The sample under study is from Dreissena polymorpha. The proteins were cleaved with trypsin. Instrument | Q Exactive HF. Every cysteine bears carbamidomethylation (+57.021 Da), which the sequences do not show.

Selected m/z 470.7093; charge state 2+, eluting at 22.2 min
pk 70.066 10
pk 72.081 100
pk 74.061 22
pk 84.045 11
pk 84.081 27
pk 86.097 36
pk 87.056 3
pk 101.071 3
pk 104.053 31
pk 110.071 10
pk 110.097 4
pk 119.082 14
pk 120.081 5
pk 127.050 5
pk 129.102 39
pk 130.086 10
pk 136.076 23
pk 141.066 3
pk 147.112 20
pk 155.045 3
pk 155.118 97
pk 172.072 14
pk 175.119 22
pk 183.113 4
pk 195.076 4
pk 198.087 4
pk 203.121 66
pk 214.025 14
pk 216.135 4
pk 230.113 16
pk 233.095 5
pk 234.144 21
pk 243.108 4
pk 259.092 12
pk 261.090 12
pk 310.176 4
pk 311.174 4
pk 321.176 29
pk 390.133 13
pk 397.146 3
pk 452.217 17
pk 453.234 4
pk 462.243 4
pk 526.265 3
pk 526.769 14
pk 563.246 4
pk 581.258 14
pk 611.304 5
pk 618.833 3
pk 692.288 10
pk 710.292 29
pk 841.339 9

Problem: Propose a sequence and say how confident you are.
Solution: VMEEMSSK (0.99)

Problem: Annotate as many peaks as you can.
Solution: y1 = 147.112, y2 = 234.144, y3 = 321.176, y4 = 452.217, y5 = 581.258, y7 = 841.339, y1-H2O = 129.102, y1-NH3 = 130.086, y2-H2O = 216.135, y5-H2O = 563.246, y6-H2O = 692.288, a2 = 203.121, int ME-CO = 233.095, int EE = 259.092, int ME = 261.090, int MEE = 390.133, immonium V = 72.081, immonium E-H2O = 84.045, immonium K-NH3 = 84.081, immonium M = 104.053

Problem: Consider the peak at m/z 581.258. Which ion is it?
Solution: m/z: 581.258 | Ion: y5 | Description: the last 5 residues (EMSSK), charge 1+

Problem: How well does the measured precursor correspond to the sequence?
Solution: The m/z should be 470.7094 in theory, so the error is -0.1 ppm.

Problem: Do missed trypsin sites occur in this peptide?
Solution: No site was missed.

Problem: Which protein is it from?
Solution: Uncharacterized protein (DPMN_154730, A0A9D4FLN7), residues 614 to 621 (shared; other genes: 1).